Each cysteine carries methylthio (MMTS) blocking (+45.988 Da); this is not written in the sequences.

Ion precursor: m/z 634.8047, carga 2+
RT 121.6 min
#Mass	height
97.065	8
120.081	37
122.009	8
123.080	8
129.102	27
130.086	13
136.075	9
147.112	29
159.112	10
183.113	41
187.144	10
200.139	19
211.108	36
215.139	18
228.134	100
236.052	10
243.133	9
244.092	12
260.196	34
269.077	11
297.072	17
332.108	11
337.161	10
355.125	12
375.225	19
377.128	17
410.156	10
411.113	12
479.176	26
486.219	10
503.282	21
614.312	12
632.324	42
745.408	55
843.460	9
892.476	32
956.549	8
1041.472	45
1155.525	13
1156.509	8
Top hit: LNCFLEQDLK
Confidence in the match: 0.99
Modifications: only the fixed ones
Calculated monoisotopic mass: 1267.5941 Da
Share of listed intensity explained: 78%
Cleavages seen: 9 of 9
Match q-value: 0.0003
Source protein: Kinesin-like protein KIF11 (KIF11, P52732)
Residues: 909-918
Taxon: Homo sapiens
What each peak is:
120.08 F immonium
129.10 y1-H2O
130.09 y1-NH3
147.11 y1
200.14 a2
211.11 b2-NH3
215.14 internal-LE-CO
228.13 b2
243.13 internal-LE
244.09 internal-QD
260.20 y2
269.08 internal-CF-CO
297.07 internal-CF
375.23 y3
377.13 b3
410.16 internal-CFL
411.11 internal-NCF
486.22 internal-LEQD
503.28 y4
614.31 y5-H2O
632.32 y5
745.41 y6
892.48 y7
1041.47 y8
1155.53 y9

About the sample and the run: Taxon: Homo sapiens. Sample conditions: strain: HEK293T; material: cells (anti-FLAG immunoprecipitate); treatment: empty vector control; time: 48 h after transfection; extract: glycine eluate, trypsin digest. The protein sample was treated with trypsin for digestion. Note that the data were acquired on Q Exactive with HCD fragmentation.